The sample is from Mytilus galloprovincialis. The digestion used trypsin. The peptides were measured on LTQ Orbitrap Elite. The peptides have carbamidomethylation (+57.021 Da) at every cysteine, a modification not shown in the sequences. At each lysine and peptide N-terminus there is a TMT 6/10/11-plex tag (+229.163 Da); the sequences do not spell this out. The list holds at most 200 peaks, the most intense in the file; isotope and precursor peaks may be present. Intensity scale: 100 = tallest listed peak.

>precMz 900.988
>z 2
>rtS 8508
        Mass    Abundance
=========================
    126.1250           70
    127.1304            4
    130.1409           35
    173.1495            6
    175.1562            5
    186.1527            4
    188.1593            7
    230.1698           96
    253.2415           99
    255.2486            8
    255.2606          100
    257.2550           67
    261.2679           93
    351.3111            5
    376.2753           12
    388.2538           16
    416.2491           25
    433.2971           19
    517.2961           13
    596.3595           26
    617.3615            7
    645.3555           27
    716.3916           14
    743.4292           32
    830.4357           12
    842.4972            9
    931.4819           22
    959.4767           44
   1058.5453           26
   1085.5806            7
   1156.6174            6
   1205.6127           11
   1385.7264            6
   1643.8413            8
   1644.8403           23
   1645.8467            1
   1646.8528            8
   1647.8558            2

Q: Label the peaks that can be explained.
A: 376.2753 y1+ +K, 433.2971 y2+ +G, 596.3595 y3+ +Y, 743.4292 y4+ +F, 842.4972 y5+ +V, 1085.5806 y7+ +NE, 1156.6174 y8+ +A, 1385.7264 y10+ +TQ, 416.2491 b1+ +W, 517.2961 b2+ +T, 645.3555 b3+ +Q, 716.3916 b4+ +A, 830.4357 b5+ +N, 959.4767 b6+ +E, 1058.5453 b7+ +V, 1205.6127 b8+ +F, 388.2538 a1+, 617.3615 a3+, 931.4819 a6+, 230.1698 tag ion, 126.1250 reporter ion, 127.1304 reporter ion, 130.1409 reporter ion

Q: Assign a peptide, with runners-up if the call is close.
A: WTQANEVFYGK
ID confidence: firm
Alternatives: none found

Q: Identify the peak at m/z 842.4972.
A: Peak at m/z 842.4972, assigned y5+: the last 5 residues (VFYGK), charge 1+.

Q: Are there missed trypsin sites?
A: The peptide contains none.

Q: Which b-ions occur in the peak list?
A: b1, b2, b3, b4, b5, b6, b7 and b8.